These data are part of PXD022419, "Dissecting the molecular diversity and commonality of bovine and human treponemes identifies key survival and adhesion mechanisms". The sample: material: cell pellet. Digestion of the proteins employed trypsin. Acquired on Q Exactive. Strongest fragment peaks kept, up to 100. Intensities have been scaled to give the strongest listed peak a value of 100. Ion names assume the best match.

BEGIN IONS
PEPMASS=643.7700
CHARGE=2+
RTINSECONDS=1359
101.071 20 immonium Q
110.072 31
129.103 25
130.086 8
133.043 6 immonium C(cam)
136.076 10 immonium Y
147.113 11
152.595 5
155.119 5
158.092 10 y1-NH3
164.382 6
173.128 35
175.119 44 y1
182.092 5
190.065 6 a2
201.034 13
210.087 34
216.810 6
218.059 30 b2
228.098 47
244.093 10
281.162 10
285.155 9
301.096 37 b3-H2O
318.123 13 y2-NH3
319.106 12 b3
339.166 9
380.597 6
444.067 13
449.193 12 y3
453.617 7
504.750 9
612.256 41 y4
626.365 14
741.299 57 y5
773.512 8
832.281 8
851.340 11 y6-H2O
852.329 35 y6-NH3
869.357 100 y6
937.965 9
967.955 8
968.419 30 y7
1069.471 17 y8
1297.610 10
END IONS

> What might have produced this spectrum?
{"GC[Carbamidomethyl]TVQEYNC[Carbamidomethyl]R": 0.99}

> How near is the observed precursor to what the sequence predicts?
We calculate m/z 643.7663, so the error is +5.8 ppm.